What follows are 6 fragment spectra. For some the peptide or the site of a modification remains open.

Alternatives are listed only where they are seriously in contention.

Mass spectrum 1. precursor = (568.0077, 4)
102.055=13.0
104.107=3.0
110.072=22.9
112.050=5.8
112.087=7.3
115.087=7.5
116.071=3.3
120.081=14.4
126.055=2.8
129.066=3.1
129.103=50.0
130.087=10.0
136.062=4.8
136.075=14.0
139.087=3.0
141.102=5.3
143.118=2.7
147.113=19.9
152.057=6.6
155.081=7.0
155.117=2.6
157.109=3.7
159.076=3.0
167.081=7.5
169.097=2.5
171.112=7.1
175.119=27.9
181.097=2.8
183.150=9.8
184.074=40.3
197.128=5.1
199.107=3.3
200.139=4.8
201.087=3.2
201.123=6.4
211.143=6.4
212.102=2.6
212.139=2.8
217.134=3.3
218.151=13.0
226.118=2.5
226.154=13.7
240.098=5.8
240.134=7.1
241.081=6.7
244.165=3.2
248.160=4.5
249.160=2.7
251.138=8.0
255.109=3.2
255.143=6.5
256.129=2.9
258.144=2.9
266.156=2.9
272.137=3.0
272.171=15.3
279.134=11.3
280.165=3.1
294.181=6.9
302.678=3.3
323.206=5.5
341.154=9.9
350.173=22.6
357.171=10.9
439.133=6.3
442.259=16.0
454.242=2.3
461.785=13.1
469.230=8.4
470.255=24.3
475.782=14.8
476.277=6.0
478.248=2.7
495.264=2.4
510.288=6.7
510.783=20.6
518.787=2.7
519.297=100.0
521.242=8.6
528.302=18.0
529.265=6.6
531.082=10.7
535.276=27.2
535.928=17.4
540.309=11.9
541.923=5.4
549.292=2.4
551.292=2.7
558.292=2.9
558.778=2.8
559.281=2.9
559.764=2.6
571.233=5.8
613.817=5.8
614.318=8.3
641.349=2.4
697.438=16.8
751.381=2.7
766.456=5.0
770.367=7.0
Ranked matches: {"KEES[Phospho]DVEEQAAEEEKPITK": "leaning", "KEESDVEEQAAEEEKPIT[Phospho]K": "doubtful"}
The peaks do not settle the modification site.
Protein: PARP-type domain-containing protein (NCU16448, V5IRQ8)
Marked peaks for the leading candidate:
* 147.113 = y1
* 248.160 = y2
* 558.292 = y10++
* 751.381 = y13++
* 258.144 = b2
* 129.103 = y1-H2O
* 130.087 = y1-NH3
* 116.071 = y2-NH3++
* 697.438 = y6-H2O
* 549.292 = y10-H2O++
* 613.817 = y11-NH3++
* 240.134 = b2-H2O
* 571.233 = b5-H3PO4
* 102.055 = imm. E
* 614.318 = y11-NH3++ 13C

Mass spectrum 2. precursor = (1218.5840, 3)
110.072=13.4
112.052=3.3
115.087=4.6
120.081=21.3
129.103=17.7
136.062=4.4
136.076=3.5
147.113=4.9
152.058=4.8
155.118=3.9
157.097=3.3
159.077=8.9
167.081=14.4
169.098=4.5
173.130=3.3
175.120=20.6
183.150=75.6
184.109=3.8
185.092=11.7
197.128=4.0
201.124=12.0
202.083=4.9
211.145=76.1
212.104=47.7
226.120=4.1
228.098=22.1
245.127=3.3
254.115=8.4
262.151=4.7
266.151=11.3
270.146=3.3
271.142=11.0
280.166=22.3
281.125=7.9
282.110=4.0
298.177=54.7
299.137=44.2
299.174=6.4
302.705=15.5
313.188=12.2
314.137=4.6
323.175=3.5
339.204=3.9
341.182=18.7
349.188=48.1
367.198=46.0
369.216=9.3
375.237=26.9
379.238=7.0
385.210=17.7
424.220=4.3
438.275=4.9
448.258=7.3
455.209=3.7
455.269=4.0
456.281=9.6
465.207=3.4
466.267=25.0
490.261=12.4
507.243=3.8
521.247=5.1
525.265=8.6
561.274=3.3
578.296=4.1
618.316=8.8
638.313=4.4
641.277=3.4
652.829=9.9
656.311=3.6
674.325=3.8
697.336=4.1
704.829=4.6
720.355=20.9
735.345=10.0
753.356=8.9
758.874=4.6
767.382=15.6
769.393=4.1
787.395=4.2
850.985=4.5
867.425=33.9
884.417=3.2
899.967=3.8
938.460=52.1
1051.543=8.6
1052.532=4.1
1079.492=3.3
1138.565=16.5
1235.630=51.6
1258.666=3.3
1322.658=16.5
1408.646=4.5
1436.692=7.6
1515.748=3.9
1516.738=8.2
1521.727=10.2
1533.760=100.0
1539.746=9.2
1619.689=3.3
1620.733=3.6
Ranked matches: {"SASLTT[Phospho]MLDVHSNSIPLSSVPNSPSIAFTEDLSR": "doubtful", "SAS[Phospho]LTTMLDVHSNSIPLSSVPNSPSIAFTEDLSR": "doubtful", "SASLT[Phospho]TMLDVHSNSIPLSSVPNSPSIAFTEDLSR": "doubtful", "SASLTTMLDVHSNS[Phospho]IPLSSVPNSPSIAFTEDLSR": "doubtful"}
The peaks do not settle the modification site.
Protein: non-specific serine/threonine protein kinase (stk-40, Q7SBQ8)
Marked peaks for the leading candidate:
* 175.120 = y1
* 262.151 = y2
* 375.237 = y3
* 490.261 = y4
* 720.355 = y6
* 867.425 = y7
* 938.460 = y8
* 1051.543 = y9
* 1138.565 = y10
* 1235.630 = y11
* 618.316 = y11++
* 1322.658 = y12
* 1436.692 = y13
* 1533.760 = y14
* 767.382 = y14++
* 159.077 = b2
* 245.127 = y2-NH3
* 561.274 = y10-NH3++
* 652.829 = y12-H2O++
* 1515.748 = y14-H2O
* 1516.738 = y14-NH3
* 758.874 = y14-NH3++
* 228.098 = b3-H2O
* 341.182 = b4-H2O
* 674.325 = b7-H3PO4
* 787.395 = b8-H3PO4
* 1539.746 = b15-H3PO4
* 280.166 = internal-SIP-H2O
* 281.125 = internal-PNS-H2O
* 298.177 = internal-SIP
* 299.137 = internal-PNS
* 369.216 = internal-PSIA
* 385.210 = internal-PLSS
* 110.072 = imm. H
* 120.081 = imm. F

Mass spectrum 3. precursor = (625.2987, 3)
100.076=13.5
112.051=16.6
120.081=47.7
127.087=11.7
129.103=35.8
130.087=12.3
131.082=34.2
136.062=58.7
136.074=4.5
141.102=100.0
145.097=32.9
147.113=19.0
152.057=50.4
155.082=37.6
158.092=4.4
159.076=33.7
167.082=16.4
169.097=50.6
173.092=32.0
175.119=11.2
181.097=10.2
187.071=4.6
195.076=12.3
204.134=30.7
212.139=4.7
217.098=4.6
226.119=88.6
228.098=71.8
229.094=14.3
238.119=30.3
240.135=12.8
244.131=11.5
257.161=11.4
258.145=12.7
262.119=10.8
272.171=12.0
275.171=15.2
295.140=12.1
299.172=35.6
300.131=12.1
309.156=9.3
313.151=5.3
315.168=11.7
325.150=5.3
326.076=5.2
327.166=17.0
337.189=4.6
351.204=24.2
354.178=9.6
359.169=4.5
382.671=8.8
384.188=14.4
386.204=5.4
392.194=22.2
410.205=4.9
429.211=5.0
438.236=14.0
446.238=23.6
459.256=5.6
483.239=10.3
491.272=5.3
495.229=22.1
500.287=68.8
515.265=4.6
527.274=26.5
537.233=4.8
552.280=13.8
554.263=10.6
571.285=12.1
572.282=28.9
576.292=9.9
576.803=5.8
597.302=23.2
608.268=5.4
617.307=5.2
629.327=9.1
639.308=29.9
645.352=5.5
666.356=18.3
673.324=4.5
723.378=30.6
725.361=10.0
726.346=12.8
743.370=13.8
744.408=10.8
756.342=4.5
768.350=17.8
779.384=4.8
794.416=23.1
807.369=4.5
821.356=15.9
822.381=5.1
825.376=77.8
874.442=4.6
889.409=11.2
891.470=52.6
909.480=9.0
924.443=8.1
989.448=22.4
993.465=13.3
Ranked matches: {"ATAASLNNAAPAGPS[Phospho]PQQK": "confident"}
Mods: phosphorylation on S15
Formula: C75H125N24O30P
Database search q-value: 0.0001
Protein: G2/M phase checkpoint control protein Sum2 (NCU03366, Q7RX24)
Marked peaks:
* 147.113 = y1
* 275.171 = y2
* 500.287 = y4
* 382.671 = y6++
* 821.356 = y7
* 989.448 = y9
* 495.229 = y9++
* 173.092 = b2
* 244.131 = b3
* 315.168 = b4
* 629.327 = b7
* 743.370 = b8
* 129.103 = y1-H2O
* 130.087 = y1-NH3
* 257.161 = y2-H2O
* 258.145 = y2-NH3
* 386.204 = y3-NH3
* 666.356 = y6-H3PO4
* 723.378 = y7-H3PO4
* 794.416 = y8-H3PO4
* 891.470 = y9-H3PO4
* 446.238 = y9-H3PO4++
* 807.369 = y16-NH3++
* 155.082 = b2-H2O
* 226.119 = b3-H2O
* 384.188 = b5-H2O
* 725.361 = b8-H2O
* 726.346 = b8-NH3
* 145.097 = a2
* 240.135 = internal-AAP
* 300.131 = internal-NNA
* 354.178 = internal-PQQ
* 429.211 = internal-SLNN

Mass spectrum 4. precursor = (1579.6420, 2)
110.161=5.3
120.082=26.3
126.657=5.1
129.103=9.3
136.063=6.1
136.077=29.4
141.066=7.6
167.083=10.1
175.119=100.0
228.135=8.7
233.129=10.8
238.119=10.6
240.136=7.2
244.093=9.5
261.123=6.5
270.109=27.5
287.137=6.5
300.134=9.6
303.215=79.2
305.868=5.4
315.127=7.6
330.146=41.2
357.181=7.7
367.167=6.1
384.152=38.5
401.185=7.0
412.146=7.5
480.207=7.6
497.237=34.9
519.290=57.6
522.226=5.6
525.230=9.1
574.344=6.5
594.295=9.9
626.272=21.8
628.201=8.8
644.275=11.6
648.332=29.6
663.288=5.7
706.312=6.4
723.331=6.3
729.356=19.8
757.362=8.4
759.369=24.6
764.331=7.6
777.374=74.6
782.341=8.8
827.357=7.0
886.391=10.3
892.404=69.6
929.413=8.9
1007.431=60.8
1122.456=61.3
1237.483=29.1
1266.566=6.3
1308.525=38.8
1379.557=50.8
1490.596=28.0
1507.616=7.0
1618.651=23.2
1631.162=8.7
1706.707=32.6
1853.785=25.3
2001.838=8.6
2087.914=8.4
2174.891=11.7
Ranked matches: {"YPS[Phospho]AENLESSFFAQQAADDDDEESEKR": "fairly confident"}
Mods: phosphorylation on S3
Formula: C129H189N34O57P
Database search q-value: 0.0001
Protein: Mannose-1-phosphate guanyltransferase (NCU05937, Q7S2E1)
Marked peaks:
* 175.119 = y1
* 303.215 = y2
* 519.290 = y4
* 648.332 = y5
* 777.374 = y6
* 892.404 = y7
* 1007.431 = y8
* 1122.456 = y9
* 1237.483 = y10
* 1308.525 = y11
* 1379.557 = y12
* 1507.616 = y13
* 1706.707 = y15
* 1853.785 = y16
* 2174.891 = y19
* 261.123 = b2
* 628.201 = b5
* 759.369 = y6-H2O
* 1490.596 = y13-NH3
* 1618.651 = y14-NH3
* 330.146 = b3-H3PO4
* 401.185 = b4-H3PO4
* 644.275 = b6-H3PO4
* 757.362 = b7-H3PO4
* 886.391 = b8-H3PO4
* 233.129 = a2
* 228.135 = internal-NL
* 244.093 = internal-EN
* 120.082 = imm. F
* 136.077 = imm. Y

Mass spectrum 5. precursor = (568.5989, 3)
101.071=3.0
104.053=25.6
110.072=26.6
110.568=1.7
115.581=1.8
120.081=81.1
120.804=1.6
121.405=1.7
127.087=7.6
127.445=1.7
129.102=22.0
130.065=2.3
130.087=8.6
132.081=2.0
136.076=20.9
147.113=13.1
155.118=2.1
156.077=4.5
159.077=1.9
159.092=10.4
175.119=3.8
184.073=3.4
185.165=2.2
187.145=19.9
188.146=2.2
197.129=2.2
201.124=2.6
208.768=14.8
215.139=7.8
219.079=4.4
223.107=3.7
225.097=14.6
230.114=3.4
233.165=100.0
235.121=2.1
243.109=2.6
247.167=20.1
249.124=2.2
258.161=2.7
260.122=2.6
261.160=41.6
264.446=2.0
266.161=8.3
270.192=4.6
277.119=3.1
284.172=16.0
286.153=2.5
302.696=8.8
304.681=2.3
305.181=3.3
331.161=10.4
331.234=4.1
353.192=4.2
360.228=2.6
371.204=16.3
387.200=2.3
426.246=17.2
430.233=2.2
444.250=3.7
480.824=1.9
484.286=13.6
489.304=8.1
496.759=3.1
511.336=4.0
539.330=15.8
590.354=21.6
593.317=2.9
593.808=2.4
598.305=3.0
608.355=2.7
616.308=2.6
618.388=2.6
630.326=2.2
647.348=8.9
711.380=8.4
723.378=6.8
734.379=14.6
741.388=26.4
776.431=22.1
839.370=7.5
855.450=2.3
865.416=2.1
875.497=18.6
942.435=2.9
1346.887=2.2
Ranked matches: {"RISS[Phospho]ISDMSYLSHK": "doubtful", "RISSIS[Phospho]DMSYLSHK": "doubtful", "RIS[Phospho]SISDMSYLSHK": "doubtful"}
The peaks do not settle the modification site.
Protein: Acetyl-CoA carboxylase (NCU08535, Q7SBL5)
Marked peaks for the leading candidate:
* 147.113 = y1
* 284.172 = y2
* 371.204 = y3
* 484.286 = y4
* 647.348 = y5
* 734.379 = y6
* 865.416 = y7
* 270.192 = b2
* 839.370 = b7
* 129.102 = y1-H2O
* 130.087 = y1-NH3
* 266.161 = y2-H2O
* 353.192 = y3-H2O
* 630.326 = y5-NH3
* 127.087 = b2-NH3++
* 426.246 = b4-H3PO4
* 539.330 = b5-H3PO4
* 741.388 = b7-H3PO4
* 104.053 = imm. M
* 110.072 = imm. H
* 136.076 = imm. Y

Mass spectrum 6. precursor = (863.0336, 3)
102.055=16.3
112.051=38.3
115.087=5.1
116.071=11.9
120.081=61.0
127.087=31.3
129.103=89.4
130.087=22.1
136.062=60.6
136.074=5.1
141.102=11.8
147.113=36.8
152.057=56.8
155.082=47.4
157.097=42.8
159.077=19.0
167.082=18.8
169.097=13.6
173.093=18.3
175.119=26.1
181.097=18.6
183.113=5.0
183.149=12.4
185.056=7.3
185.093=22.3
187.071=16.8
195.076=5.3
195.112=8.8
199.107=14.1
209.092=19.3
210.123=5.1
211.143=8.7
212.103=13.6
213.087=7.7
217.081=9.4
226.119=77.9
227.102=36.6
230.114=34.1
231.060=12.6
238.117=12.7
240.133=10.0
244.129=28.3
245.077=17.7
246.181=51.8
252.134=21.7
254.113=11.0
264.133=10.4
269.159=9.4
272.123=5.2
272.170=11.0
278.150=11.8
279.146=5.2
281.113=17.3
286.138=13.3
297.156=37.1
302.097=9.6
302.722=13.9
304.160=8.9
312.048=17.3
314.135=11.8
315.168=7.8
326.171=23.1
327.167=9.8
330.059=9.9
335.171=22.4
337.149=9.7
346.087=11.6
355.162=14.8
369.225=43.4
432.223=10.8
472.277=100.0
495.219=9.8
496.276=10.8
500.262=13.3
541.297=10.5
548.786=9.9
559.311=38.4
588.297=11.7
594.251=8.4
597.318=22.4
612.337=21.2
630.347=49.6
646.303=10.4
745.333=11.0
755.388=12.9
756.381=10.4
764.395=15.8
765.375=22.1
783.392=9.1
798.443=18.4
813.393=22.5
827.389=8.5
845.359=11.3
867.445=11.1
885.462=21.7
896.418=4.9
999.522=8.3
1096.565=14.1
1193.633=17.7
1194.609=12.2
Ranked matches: {"GVSAPSSTTGVDADDDESS[Phospho]VASPEVK": "leaning", "GVSAPSSTTGVDADDDES[Phospho]SVASPEVK": "doubtful"}
The peaks do not settle the modification site.
Protein: Uncharacterized protein (NCU03083, Q7SDS7)
Marked peaks for the leading candidate:
* 147.113 = y1
* 246.181 = y2
* 472.277 = y4
* 559.311 = y5
* 630.347 = y6
* 896.418 = y8
* 157.097 = b2
* 244.129 = b3
* 315.168 = b4
* 130.087 = y1-NH3
* 541.297 = y5-H2O
* 612.337 = y6-H2O
* 798.443 = y8-H3PO4
* 885.462 = y9-H3PO4
* 226.119 = b3-H2O
* 297.156 = b4-H2O
* 827.389 = b10-H2O
* 129.103 = a2
* 254.113 = internal-PSS-H2O
* 272.123 = internal-PSS
* 286.138 = internal-VDA
* 302.097 = internal-DAD
* 314.135 = internal-SPE
* 326.171 = internal-PEV
* 346.087 = internal-DDD
* 102.055 = imm. E

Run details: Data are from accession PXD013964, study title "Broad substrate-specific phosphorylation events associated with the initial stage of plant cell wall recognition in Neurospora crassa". Organism of origin: Neurospora crassa. Protein cleavage by trypsin. Spectra were acquired on Q Exactive.